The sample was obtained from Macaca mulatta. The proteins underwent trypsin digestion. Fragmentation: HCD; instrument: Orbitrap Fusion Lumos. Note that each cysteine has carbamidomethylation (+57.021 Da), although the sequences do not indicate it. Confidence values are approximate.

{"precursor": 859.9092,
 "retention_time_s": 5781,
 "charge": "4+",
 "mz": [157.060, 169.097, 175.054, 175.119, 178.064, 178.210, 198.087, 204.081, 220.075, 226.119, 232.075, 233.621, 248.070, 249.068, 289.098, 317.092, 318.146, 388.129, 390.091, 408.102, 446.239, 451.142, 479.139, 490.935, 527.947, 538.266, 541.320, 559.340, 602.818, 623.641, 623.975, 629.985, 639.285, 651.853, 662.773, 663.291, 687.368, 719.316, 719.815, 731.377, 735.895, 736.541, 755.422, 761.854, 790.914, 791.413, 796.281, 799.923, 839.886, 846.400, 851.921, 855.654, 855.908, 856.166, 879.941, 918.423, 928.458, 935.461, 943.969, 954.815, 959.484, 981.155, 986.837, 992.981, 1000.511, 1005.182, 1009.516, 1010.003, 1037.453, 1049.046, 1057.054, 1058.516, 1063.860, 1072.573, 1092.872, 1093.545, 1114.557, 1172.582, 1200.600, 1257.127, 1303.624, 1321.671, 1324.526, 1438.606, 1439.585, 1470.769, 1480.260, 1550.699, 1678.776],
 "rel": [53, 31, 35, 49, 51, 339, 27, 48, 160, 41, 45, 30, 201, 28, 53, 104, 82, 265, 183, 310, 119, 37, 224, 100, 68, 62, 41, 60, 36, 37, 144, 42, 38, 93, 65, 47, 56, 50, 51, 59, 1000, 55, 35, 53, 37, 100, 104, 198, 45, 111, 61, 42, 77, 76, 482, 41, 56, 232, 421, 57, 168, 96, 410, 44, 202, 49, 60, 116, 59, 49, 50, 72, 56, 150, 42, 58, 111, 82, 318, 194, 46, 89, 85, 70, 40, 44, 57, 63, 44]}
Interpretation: CSCAPGYKLGDDLLQCQPAVKFPCGRPWR
Posterior probability: 99%
Calculated monoisotopic mass: 3435.6097 Da
Precursor mass error: -0.6 ppm
Share of listed intensity explained: 68%
Bonds covered: 21 of 28
Neutral mass: 3435.608 Da
Marked peaks:
| m/z | ion |
|---|---|
| 175.119 | y1 |
| 928.458 | y7 |
| 538.266 | y8^2+ |
| 651.853 | y10^2+ |
| 687.368 | y11^2+ |
| 1470.769 | y12 |
| 735.895 | y12^2+ |
| 490.935 | y12^3+ |
| 799.923 | y13^2+ |
| 879.941 | y14^2+ |
| 943.969 | y15^2+ |
| 1000.511 | y16^2+ |
| 1057.054 | y17^2+ |
| 1114.557 | y18^2+ |
| 1200.600 | y20^2+ |
| 1257.127 | y21^2+ |
| 935.461 | y23^3+ |
| 986.837 | y25^3+ |
| 1063.860 | y27^3+ |
| 1092.872 | y28^3+ |
| 248.070 | b2 |
| 408.102 | b3 |
| 479.139 | b4 |
| 796.281 | b7 |
| 1037.453 | b9 |
| 1324.526 | b12 |
| 662.773 | b12^2+ |
| 719.316 | b13^2+ |
| 1550.699 | b14 |
| 1678.776 | b15 |
| 839.886 | b15^2+ |
| 1303.624 | b23^2+ |
| 1058.516 | y8-NH3 |
| 791.413 | y13-NH3^2+ |
| 390.091 | b3-H2O |
| 220.075 | a2 |
| 451.142 | a4 |
| 855.654 | precursor-NH3^4+ |
| 169.097 | int AP |
| 204.081 | int CA-CO |
| 226.119 | int QP |
| 232.075 | int CA |
| 289.098 | int QC |
| 318.146 | int PGY |
| 446.239 | int PGYK |
| 719.815 | b13^2+ M+1 |
| 855.908 | precursor-NH3^4+ M+1 |
| 856.166 | precursor-NH3^4+ M+2 |